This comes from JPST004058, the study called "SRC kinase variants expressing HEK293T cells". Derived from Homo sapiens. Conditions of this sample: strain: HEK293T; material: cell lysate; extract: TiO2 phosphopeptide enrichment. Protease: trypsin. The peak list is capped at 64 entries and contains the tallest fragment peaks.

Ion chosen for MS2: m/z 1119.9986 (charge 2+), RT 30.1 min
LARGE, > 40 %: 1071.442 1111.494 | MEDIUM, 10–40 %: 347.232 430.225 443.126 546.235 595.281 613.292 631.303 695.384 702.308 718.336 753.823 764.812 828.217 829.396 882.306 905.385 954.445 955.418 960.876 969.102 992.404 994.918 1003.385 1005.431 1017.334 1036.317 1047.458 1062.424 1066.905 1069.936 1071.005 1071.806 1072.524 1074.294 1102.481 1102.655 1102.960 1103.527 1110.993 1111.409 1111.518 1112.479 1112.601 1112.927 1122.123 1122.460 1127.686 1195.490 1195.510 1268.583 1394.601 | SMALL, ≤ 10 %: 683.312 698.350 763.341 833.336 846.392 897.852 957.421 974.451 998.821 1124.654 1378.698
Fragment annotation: y15++ 905.385; b4 430.225; b6 631.303; b7 718.336; b8 846.392; b9 974.451; y18-NH3++ 1047.458; b6-H2O 613.292; b9-NH3 957.421; precursor-H3PO4++ 1071.005; precursor-H2O++ 1110.993
Call: QTTVSNSQQAYQEAFEIS[Phospho]K
Confidence: 0.60
Alternative assignments: QTTVSNSQQAY[Phospho]QEAFEISK (confidence 0.30)
Protein's organism: Homo sapiens